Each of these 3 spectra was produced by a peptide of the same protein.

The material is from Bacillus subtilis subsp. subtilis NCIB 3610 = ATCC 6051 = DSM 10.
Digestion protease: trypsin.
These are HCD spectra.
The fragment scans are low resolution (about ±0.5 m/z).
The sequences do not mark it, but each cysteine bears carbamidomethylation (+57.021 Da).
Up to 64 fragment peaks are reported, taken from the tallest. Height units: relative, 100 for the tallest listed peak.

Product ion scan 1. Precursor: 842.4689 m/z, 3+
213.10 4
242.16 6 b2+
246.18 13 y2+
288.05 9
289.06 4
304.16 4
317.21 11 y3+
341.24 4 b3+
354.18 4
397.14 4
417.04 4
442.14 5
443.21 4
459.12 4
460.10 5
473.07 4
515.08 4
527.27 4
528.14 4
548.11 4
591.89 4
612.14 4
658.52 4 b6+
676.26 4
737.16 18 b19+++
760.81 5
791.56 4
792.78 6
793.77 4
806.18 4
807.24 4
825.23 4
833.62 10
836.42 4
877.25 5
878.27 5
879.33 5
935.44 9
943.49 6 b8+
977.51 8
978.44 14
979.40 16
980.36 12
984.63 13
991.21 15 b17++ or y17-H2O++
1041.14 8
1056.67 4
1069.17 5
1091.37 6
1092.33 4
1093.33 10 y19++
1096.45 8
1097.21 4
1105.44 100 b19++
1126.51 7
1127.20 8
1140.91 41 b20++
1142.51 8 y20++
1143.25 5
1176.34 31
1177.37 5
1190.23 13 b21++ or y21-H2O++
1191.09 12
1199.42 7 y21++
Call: KLVGEMREPFLQRPLGELDAVK, 99%

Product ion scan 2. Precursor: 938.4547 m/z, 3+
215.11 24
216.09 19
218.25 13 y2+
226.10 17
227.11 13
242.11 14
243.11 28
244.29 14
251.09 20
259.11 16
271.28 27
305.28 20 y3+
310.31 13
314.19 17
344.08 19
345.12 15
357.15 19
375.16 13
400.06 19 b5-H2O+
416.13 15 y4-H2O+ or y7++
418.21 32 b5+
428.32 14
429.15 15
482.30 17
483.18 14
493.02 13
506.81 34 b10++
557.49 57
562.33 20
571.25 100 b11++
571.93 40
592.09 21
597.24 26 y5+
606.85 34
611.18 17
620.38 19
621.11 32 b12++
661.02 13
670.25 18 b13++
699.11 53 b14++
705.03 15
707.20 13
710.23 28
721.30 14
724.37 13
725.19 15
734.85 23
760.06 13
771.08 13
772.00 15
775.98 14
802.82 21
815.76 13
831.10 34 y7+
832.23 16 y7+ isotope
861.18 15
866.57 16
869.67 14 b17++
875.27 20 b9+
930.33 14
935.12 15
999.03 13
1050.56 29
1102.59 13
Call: AGSMAIKTDHEVVGVIENMAYYESAK, 99%

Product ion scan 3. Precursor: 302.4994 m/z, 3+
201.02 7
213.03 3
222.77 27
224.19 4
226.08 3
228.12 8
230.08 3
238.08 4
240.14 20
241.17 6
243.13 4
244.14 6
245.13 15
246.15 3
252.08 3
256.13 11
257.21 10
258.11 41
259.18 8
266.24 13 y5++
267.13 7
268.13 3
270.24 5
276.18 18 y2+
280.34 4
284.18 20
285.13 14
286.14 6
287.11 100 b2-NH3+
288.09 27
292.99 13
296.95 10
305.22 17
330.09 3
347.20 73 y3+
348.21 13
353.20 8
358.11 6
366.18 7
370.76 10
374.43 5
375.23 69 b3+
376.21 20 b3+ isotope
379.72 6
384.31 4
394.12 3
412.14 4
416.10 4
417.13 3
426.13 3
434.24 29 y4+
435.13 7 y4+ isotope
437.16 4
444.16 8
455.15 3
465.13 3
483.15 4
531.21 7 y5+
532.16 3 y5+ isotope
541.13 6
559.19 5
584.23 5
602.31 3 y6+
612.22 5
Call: FRAPSAEK, 99%

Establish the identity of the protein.
Iron-sulfur cluster carrier protein (salA, P50863).

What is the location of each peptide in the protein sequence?
KLVGEMREPFLQRPLGELDAVK (9-30), FRAPSAEK (89-96), AGSMAIKTDHEVVGVIENMAYYESAK (257-282).

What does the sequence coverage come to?
Covered residues: 56/352 (16%).